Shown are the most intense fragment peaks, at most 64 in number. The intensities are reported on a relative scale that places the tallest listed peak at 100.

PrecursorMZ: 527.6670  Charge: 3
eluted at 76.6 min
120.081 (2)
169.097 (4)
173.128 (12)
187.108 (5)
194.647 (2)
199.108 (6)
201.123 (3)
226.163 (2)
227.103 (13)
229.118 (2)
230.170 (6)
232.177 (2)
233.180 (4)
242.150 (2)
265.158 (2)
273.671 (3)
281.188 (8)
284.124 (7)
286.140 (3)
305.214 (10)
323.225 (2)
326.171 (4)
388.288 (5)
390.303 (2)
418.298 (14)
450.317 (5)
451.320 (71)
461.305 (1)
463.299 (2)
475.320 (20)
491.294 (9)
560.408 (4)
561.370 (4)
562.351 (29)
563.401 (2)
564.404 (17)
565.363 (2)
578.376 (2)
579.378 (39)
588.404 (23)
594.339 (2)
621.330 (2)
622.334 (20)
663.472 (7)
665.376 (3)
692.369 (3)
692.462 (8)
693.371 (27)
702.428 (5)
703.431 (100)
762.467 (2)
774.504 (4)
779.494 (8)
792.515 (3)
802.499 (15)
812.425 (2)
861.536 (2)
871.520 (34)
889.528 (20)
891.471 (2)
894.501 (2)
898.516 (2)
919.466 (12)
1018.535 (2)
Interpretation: [TMTpro]-LGLDVSLQK[TMTpro]
Estimated confidence: 0.99
Other contenders: none close
Modified residues: a TMTpro tag on the N-terminus and a TMTpro tag on K9 | Error: -0.2 ppm | Share of listed intensity explained: 69% | Bonds covered: 8 of 8 | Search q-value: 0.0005 | Observed mass: 1579.979 Da
Assignments:
120.081 (2) <unknown>
169.097 (4) <int VS-H2O>
173.128 (12) <int SL-CO>
187.108 (5) <int VS>
194.647 (2) <unknown>
199.108 (6) <unknown>
201.123 (3) <int SL>
226.163 (2) <y1++>
227.103 (13) <unknown>
229.118 (2) <int LD>
230.170 (6) <unknown>
232.177 (2) <unknown>
233.180 (4) <unknown>
242.150 (2) <int LQ>
265.158 (2) <unknown>
273.671 (3) <unknown>
281.188 (8) <unknown>
284.124 (7) <unknown>
286.140 (3) <int GLD>
305.214 (10) <cleaved tag>
323.225 (2) <unknown>
326.171 (4) <unknown>
388.288 (5) <unknown>
390.303 (2) <a1>
418.298 (14) <b1>
450.317 (5) <unknown>
451.320 (71) <y1>
461.305 (1) <unknown>
463.299 (2) <unknown>
475.320 (20) <b2>
491.294 (9) <unknown>
560.408 (4) <a3>
561.370 (4) <y2-H2O>
562.351 (29) <y2-NH3>
563.401 (2) <unknown>
564.404 (17) <unknown>
565.363 (2) <unknown>
578.376 (2) <unknown>
579.378 (39) <y2>
588.404 (23) <b3>
594.339 (2) <unknown>
621.330 (2) <unknown>
622.334 (20) <unknown>
663.472 (7) <unknown>
665.376 (3) <unknown>
692.369 (3) <unknown>
692.462 (8) <y3>
693.371 (27) <unknown>
702.428 (5) <unknown>
703.431 (100) <b4>
762.467 (2) <y4-NH3>
774.504 (4) <a5>
779.494 (8) <y4>
792.515 (3) <unknown>
802.499 (15) <b5>
812.425 (2) <unknown>
861.536 (2) <y5-NH3>
871.520 (34) <b6-H2O>
889.528 (20) <b6>
891.471 (2) <unknown>
894.501 (2) <unknown>
898.516 (2) <unknown>
919.466 (12) <unknown>
1018.535 (2) <unknown>

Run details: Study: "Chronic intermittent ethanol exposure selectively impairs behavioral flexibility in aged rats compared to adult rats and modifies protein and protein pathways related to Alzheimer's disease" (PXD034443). The sample originates from Rattus norvegicus. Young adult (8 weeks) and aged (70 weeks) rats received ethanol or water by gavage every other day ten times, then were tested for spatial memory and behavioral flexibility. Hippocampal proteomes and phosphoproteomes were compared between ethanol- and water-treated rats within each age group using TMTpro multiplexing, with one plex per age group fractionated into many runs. Conditions of this sample: material: hippocampus; time: aged (70 weeks old at start); tmt mix: ethanol gavage and water gavage rats; fraction: 13. The proteins had been digested by trypsin. The instrument used was Q Exactive HF.